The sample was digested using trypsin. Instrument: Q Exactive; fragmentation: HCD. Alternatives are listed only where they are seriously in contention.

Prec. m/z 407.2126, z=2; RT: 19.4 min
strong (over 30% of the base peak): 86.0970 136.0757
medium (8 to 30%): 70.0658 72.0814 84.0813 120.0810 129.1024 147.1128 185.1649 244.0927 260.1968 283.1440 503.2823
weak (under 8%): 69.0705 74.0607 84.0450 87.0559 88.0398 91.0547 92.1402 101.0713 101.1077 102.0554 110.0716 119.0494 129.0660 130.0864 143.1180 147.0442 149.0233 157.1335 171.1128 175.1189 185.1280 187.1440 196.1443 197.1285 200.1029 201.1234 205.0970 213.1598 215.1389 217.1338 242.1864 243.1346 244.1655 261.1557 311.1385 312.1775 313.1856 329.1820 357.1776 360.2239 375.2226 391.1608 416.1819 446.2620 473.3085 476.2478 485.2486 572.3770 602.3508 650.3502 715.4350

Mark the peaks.
- 84.0813: imm K-NH3
- 86.0970: imm L/I
- 88.0398: imm D
- 101.0713: internal GA-CO
- 101.1077: imm K
- 120.0810: imm F
- 129.0660: internal GA
- 129.1024: y1-H2O
- 130.0864: y1-NH3
- 136.0757: imm Y
- 147.1128: y1
- 205.0970: internal FG
- 242.1864: y2-H2O
- 244.0927: internal GAD
- 260.1968: y2
- 283.1440: a2
- 311.1385: b2
- 357.1776: internal GADI
- 375.2226: y3
- 391.1608: internal FGAD
- 446.2620: y4
- 503.2823: y5
- 650.3502: y6

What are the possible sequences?
YFGADIK
Match confidence: 99%
Other contenders: none

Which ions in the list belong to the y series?
y1, y2, y3, y4, y5 and y6.

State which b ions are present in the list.
b2.

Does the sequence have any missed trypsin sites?
Count: 0.

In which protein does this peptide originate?
3-phosphoshikimate 1-carboxyvinyltransferase (aroA, A3DGD9, Acetivibrio thermocellus), residues 200 to 206.